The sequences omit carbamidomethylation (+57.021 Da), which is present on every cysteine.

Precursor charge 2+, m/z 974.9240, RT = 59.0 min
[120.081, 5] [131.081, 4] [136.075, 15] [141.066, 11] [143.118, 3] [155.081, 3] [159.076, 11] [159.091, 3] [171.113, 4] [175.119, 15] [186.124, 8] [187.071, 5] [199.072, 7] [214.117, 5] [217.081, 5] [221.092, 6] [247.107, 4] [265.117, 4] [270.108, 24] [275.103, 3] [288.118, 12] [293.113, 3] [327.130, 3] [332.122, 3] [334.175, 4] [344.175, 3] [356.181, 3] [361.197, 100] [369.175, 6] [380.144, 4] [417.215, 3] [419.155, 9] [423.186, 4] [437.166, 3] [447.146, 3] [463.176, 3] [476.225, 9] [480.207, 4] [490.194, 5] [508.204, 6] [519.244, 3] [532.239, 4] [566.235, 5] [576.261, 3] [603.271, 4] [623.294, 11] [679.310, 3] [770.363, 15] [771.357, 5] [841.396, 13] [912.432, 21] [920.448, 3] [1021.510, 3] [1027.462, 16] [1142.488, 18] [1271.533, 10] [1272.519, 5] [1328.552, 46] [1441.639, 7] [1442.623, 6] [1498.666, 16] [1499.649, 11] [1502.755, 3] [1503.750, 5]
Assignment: ASEYGLGEDDAAFFDWR
P(correct): 99%
Alternative assignments: none in contention
Modifications: none | Molecular formula: C88H117N21O30 | Calculated monoisotopic mass: 1947.8275 Da | Matched intensity: 79% | Observed mass: 1947.833 Da | Residues whose order the peaks leave open: A1-S2
Peak identities:
- F immonium, 120.081
- a2, 131.081
- Y immonium, 136.075
- b2-H2O, 141.066
- internal-GL-CO, 143.118
- b2, 159.076
- W immonium, 159.091
- internal-GL, 171.113
- y1, 175.119
- internal-GE, 187.071
- internal-SE-H2O, 199.072
- internal-SE, 217.081
- internal-YG, 221.092
- internal-EY-CO, 265.117
- b3-H2O, 270.108
- internal-EY-H2O, 275.103
- b3, 288.118
- internal-EY, 293.113
- internal-YGL, 334.175
- y2-NH3, 344.175
- y2, 361.197
- internal-SEY, 380.144
- internal-SEYG, 437.166
- y3, 476.225
- a5, 480.207
- b5-H2O, 490.194
- b5, 508.204
- b6-H2O, 603.271
- y4, 623.294
- y5, 770.363
- y6, 841.396
- y7, 912.432
- y8, 1027.462
- y9, 1142.488
- y10, 1271.533
- y11, 1328.552
- y12, 1441.639
- y13, 1498.666

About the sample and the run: The protein sample was treated with trypsin for digestion. Fragmentation by HCD; spectra measured on Q Exactive.